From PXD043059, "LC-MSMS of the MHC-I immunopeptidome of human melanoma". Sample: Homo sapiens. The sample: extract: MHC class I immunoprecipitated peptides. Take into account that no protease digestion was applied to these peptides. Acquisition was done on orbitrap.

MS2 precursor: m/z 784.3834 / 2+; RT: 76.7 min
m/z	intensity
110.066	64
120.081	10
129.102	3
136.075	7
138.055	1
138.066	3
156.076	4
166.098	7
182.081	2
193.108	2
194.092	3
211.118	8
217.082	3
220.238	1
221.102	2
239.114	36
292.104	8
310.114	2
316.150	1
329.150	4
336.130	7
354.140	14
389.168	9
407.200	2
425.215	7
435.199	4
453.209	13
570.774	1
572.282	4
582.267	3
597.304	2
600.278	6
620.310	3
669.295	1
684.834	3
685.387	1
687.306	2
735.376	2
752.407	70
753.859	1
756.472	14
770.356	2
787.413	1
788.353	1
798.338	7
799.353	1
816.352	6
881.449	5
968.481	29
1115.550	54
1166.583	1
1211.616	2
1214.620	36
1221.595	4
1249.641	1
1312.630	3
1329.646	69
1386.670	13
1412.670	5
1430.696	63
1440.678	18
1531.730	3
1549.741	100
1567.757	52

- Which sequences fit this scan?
  HTDVFSEPRAVFY
Conf.: 0.99

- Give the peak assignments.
  * 752.407 = y6
* 1329.646 = y11
* 1430.696 = y12
* 1115.550 = y9
* 1567.757 = parent
* 239.114 = b2
* 1214.620 = y10
* 968.481 = y8
* 354.140 = b3
* 1386.670 = b12
* 453.209 = b4
* 120.081 = Imm-F
* 211.118 = a2
* 798.338 = b7-H2O
* 336.130 = b3-H2O
* 425.215 = a4
* 136.075 = Imm-Y
* 816.352 = b7
* 600.278 = b5
* 881.449 = y7
* 329.150 = y2
* 435.199 = b4-H2O
* 1221.595 = b11-H2O
* 572.282 = a5
* 1312.630 = y11-NH3
* 620.310 = b11^2
* 684.834 = b12-H2O^2
* 582.267 = b5-H2O
* 217.082 = TD internal
* 182.081 = y1
* 221.102 = b2-H2O
* 687.306 = b6
* 735.376 = y6-NH3
* 570.774 = b10^2
* 669.295 = b6-H2O
* 316.150 = TDV internal
* 788.353 = a7

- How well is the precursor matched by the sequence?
  Against the calculated m/z of 784.3806, the error is +3.5 ppm.

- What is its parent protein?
  Serine/threonine-protein kinase N2 (PKN2, Q16513), residues 750 to 762.

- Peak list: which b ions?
  b2, b3, b4, b5, b6, b7, b10, b11 and b12.